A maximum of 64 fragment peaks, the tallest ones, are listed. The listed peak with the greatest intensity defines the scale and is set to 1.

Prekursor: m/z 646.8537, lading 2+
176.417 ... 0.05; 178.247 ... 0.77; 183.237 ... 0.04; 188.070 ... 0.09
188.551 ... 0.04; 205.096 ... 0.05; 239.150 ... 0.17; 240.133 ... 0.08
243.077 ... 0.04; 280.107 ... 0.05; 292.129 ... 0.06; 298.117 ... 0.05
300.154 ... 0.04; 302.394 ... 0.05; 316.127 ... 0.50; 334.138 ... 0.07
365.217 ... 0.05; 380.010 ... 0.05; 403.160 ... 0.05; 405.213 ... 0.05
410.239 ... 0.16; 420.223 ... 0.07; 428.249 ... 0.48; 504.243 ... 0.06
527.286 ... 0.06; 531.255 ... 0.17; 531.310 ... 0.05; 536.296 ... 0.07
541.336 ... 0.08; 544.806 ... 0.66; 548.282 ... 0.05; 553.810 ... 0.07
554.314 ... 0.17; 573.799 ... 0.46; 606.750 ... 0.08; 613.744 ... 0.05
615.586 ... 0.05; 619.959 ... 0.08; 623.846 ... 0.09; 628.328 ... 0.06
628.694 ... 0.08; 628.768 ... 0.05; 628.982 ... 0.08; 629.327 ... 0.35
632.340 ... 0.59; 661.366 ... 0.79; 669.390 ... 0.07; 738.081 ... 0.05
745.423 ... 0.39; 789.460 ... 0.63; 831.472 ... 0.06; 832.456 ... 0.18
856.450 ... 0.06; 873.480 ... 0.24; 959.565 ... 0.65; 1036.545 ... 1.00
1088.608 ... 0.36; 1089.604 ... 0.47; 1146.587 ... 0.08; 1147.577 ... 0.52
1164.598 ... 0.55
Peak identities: y_1 +W = 205.10; y_2 +E = 334.14; y_4 +GL = 504.24; y_5 +K = 632.34; y_6 +I = 745.42; y_7 +Q = 873.48; y_8 +Y = 1036.55; y_9 +Q = 1164.60; b_3 +KQY = 420.22; b_4 +Q = 548.28; b_5 +I = 661.37; b_6 +K = 789.46; b_8 +GL = 959.57; b_9 +E = 1088.61; b_9++ = 544.81; y_2-H2O = 316.13; y_7-NH3 = 856.45; y_9-H2O = 1146.59; y_9-NH3 = 1147.58; y_9-H2O++ = 573.80; b_2-H2O = 239.15; b_2-NH3 = 240.13; b_4-NH3 = 531.26; b_9-NH3++ = 536.30; int QY = 292.13; int GLE = 300.15; int YQI = 405.21; int KGLE = 428.25; b_9 M+1 = 1089.60
Putative peptide: KQYQIKGLEW (prob. 99%)
Modified residues: none
Formula: C61H93N15O16
Precursor error: +0.3 ppm
Intensity explained: 74%
Backbone bonds with an ion: 8 of 9
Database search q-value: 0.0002
Protein match: SWI/SNF-related matrix-associated actin-dependent regulator of chromatin subfamily A member 4 (SMARCA4, P51532)
Protein's organism: Homo sapiens
Residues the ladder does not order: G7-L8

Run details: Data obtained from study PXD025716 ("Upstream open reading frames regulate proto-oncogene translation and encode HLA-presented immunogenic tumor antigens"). The material is from Homo sapiens. Recorded for this sample: material: CD34-enriched hematopoietic progenitor cells from mobilized blood; clinical group: benign (no hematological malignancy); extract: HLA class I peptides (W6/32 immunoaffinity); method: nano-LC-MS/MS, Orbitrap Fusion Lumos, CID, positive. Protease: none. Fragmentation: CID.